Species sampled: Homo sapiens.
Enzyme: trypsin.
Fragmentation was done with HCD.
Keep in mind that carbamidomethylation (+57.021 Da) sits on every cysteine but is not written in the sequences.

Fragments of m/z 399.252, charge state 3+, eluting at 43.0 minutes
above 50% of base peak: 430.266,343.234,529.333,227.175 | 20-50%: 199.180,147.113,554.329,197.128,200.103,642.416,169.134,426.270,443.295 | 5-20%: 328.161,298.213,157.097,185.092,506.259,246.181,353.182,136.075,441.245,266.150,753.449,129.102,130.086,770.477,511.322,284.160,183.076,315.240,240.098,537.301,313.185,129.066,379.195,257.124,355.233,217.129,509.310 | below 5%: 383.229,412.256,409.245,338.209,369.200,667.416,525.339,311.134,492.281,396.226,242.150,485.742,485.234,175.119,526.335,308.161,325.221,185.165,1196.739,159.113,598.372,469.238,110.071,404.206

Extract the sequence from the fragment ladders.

The neutral mass of the precursor (m/z 399.252, 3+) is 1194.734 Da.

y ions, from the C-terminus, starting at water plus a proton (19.018):
y1 147.113: +128.095 = K
y2 246.181: +99.068 = V
y3 343.234: +97.053 = P
y4 430.266: +87.032 = S
y5 529.333: +99.067 = V
y6 642.416: +113.083 = L/I
y7 770.477: +128.061 = Q
Gap between the last y ion and the whole peptide (MH+): 425.26 = a gap of unknown composition

Beginning at a proton (1.007), read the b ions from the N-terminus:
b2 227.175: +226.168 = a gap consistent with L/I + L/I
b3 298.213: +71.038 = A
b4 426.270: +128.057 = Q
b5 554.329: +128.059 = Q
b6 667.416: +113.087 = L/I

Partial sequence: (226.168 Da)AQQLVSPVK. L stands for leucine or isoleucine, which have the same mass.

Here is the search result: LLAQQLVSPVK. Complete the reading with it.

226.168 = LL (calculated 226.168)
Total: 1194.734 Da calculated, 1194.734 Da from the precursor.

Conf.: firm, 99%
Peak annotations:
| m/z | ion |
|---|---|
| 147.113 | y1 |
| 246.181 | y2 |
| 343.234 | y3 |
| 430.266 | y4 |
| 529.333 | y5 |
| 642.416 | y6 |
| 770.477 | y7 |
| 227.175 | b2 |
| 298.213 | b3 |
| 426.270 | b4 |
| 554.329 | b5 |
| 667.416 | b6 |
| 129.102 | y1-H2O |
| 130.086 | y1-NH3 |
| 325.221 | y3-H2O |
| 412.256 | y4-H2O |
| 511.322 | y5-H2O |
| 753.449 | y7-NH3 |
| 409.245 | b4-NH3 |
| 537.301 | b5-NH3 |
| 199.180 | a2 |
| 526.335 | a5 |
| 598.372 | parent++ |
| 157.097 | int(SP-CO) |
| 169.134 | int(PV-CO) |
| 185.092 | int(SP) |
| 197.128 | int(PV) |
| 200.103 | int(AQ) |
| 242.150 | int(QL) |
| 257.124 | int(QQ) |
| 266.150 | int(VSP-H2O) |
| 284.160 | int(VSP) |
| 313.185 | int(LAQ) |
| 328.161 | int(AQQ) |
| 383.229 | int(VSPV) |
| 441.245 | int(LAQQ) |